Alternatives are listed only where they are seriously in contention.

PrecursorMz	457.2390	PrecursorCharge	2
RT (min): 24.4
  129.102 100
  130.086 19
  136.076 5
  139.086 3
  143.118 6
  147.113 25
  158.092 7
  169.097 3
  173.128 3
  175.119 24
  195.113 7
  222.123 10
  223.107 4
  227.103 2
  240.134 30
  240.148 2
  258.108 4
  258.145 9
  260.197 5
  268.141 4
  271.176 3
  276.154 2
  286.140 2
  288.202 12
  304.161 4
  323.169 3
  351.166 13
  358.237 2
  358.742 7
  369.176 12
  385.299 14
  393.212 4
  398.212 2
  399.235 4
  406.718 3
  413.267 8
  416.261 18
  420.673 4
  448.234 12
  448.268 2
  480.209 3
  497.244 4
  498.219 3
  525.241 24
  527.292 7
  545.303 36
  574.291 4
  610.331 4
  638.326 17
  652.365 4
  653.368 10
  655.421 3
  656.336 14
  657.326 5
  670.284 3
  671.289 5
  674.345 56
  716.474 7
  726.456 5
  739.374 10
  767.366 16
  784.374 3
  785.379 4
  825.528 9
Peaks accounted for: [(158.092, "y1-17"), (175.119, "y1"), (222.123, "b2-18"), (223.107, "b2-17"), (240.134, "b2"), (258.108, "internal EQ"), (258.145, "internal KE"), (271.176, "y2-17"), (288.202, "y2"), (351.166, "b3-18"), (369.176, "b3"), (393.212, "y6-17^2"), (399.235, "y3-17"), (416.261, "y3"), (448.234, "precursor-18^2"), (480.209, "b4-18"), (498.219, "b4"), (527.292, "y4-18"), (545.303, "y4"), (656.336, "y5-18"), (657.326, "y5-17"), (674.345, "y5")]
Sequence: [Gln->pyro-Glu]-QKEEQLR - high
Mods: cyclisation to pyroglutamate on the N-terminus; Elemental formula: C38H64N12O14; Intensity explained: 44%; Observed mass: 912.463 Da; Residues the ladder does not order: Q1-K2

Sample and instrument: Species: Marchantia polymorpha. Digestion of the proteins employed trypsin. Spectra were acquired by HCD fragmentation; the instrument was Orbitrap Exploris 480.